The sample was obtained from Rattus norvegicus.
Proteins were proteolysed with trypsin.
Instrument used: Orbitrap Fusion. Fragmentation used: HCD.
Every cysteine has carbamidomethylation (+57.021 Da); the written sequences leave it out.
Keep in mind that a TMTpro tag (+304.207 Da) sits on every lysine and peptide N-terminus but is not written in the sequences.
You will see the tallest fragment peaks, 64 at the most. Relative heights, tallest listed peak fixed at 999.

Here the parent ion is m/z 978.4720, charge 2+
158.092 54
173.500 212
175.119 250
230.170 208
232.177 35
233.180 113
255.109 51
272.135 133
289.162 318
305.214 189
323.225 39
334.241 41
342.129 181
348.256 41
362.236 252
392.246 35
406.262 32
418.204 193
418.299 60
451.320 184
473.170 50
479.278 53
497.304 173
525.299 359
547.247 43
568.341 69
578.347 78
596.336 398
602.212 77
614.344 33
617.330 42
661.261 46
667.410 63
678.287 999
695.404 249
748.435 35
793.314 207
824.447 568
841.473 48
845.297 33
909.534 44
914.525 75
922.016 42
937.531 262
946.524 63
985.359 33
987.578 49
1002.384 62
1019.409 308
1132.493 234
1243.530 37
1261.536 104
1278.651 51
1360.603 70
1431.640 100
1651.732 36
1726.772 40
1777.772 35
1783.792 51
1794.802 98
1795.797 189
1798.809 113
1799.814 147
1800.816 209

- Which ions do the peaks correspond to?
  158.092 y1-17
175.119 y1
272.135 y2-17
289.162 y2
305.214 whole tag
334.241 a1
342.129 PED internal
362.236 b1
418.204 y3
473.170 PEDM internal
497.304 a2
525.299 b2
547.247 y4
568.341 a3
596.336 b3
602.212 PEDME internal
661.261 y5-17
667.410 a4
678.287 y5
695.404 b4
793.314 y6
824.447 b5
909.534 a6
937.531 b6
1002.384 y8-17
1019.409 y8
1132.493 y9
1243.530 y10-18
1261.536 y10
1278.651 b9
1360.603 y11
1431.640 y12

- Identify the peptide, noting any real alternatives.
  GYAVELPEDMEENR (confidence 99%)

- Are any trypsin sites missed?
  Missed cleavages: none.

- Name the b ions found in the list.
  b1, b2, b3, b4, b5, b6 and b9.

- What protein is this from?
  Tudor and KH domain-containing protein (Tdrkh, A6K2Q7), residues 490 to 503.